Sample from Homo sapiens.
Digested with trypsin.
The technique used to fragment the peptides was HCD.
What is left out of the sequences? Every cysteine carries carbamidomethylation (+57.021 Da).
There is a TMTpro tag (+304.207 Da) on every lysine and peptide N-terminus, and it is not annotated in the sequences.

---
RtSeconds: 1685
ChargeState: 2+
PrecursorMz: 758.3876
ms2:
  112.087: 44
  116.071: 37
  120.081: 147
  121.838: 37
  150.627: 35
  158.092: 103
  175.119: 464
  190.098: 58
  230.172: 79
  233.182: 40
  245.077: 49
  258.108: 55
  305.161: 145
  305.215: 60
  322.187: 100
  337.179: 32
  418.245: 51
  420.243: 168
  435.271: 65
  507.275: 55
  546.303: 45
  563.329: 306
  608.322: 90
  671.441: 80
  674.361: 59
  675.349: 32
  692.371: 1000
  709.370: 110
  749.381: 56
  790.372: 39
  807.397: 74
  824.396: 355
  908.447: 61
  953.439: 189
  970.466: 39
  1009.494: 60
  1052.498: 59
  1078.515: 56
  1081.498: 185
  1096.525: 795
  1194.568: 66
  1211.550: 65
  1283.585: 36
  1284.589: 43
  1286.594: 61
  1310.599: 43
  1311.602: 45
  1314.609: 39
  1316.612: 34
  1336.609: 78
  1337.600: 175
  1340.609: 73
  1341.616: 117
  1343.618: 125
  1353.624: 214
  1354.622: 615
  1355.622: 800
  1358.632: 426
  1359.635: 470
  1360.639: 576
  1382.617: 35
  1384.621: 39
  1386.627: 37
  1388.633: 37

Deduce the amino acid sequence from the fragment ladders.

A neutral mass of 1514.761 Da follows from the precursor at m/z 758.3876 with charge 2+.

For the y series, read from the C-terminus and start from water plus a proton (19.018):
y1 175.119: +156.101 = R
y2 322.187: +147.068 = F
y3 435.271: +113.084 = L/I
y4 563.329: +128.058 = Q
y5 692.371: +129.042 = E
y6 807.397: +115.026 = D
y7 908.447: +101.050 = T
y8 1009.494: +101.047 = T
y9 1096.525: +87.031 = S
Gap from the last y ion to MH+: 419.24 = D with the terminal +304.21

Here is the b series, read from the N-terminus and starting from a proton (1.007):
b1 420.243: +419.236 = D with the terminal +304.21
b2 507.275: +87.032 = S
b3 608.322: +101.047 = T
b4 709.370: +101.048 = T
b5 824.396: +115.026 = D
b6 953.439: +129.043 = E
b7 1081.498: +128.059 = Q
Delta mass, final b ion to full peptide (MH+ minus water): 416.26 = a stretch that the mass alone does not identify

The peptide assignment is DSTTDEQLFR, for which the calculated mass is 1514.754 Da. The steps do not tell L from I, so the letters chosen there are not shown by the ladders.

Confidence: 0.99
Peak identities: y5 692.37 | y9 1096.53 | y1 175.12 | b5 824.40 | y4 563.33 | b6 953.44 | b7 1081.50 | b1 420.24 | Imm-F 120.08 | y2-NH3 305.16 | b4 709.37 | y1-NH3 158.09 | y2 322.19 | b3 608.32 | y6 807.40 | y3 435.27 | y7 908.45 | intact tag 305.22 | y8 1009.49 | y5-H2O 674.36 | prec-H2O++ 749.38 | y9-H2O 1078.52 | internal EQ 258.11 | b2 507.28 | y3-NH3 418.25 | internal DE 245.08 | y4-NH3 546.30 | Imm-R-NH3 112.09 | y6-NH3 790.37 | y5-NH3 675.35